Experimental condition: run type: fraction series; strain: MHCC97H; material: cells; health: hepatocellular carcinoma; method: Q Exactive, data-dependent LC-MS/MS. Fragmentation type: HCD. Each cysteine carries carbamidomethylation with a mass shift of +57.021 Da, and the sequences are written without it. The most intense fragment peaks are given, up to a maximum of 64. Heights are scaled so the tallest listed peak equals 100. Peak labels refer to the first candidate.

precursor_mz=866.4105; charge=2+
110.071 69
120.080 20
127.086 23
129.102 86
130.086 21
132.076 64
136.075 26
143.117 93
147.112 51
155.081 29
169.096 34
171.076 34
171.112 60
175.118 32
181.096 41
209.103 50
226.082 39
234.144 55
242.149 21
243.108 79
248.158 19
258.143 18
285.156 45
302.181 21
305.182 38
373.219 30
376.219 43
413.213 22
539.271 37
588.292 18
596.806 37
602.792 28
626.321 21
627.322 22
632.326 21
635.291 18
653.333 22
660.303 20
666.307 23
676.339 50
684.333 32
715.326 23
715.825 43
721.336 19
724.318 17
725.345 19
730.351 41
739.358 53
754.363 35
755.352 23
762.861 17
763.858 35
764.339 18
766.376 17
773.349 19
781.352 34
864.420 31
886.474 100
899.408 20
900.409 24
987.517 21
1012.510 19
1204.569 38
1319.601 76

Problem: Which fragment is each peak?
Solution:
147.112  y1 +K
234.144  y2 +S
305.182  y3 +A
376.219  y4 +A
676.339  y6 +HY
886.474  y8 +PL
987.517  y9 +T
1204.569  y11 +GC
602.792  y11^2+
1319.601  y12 +N[Deamidated]
660.303  y12^2+
781.352  y14^2+ +NQ
171.112  b2 +AV
285.156  b3 +N
413.213  b4 +Q
129.102  y1-H2O
130.086  y1-NH3
715.326  y13-H2O^2+
715.825  y13-NH3^2+
143.117  a2
243.108  int NQ
110.071  imm H
136.075  imm Y

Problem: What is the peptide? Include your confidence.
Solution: AVNQN[Deamidated]GCTPLHYAASK (prob. 0.99)

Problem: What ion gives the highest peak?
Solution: The peak at m/z 886.474 is assigned to y8, which represents the last 8 residues (PLHYAASK), charge 1+.

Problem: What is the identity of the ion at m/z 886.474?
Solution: The peak at m/z 886.474 belongs to y8, i.e. the last 8 residues (PLHYAASK), charge 1+.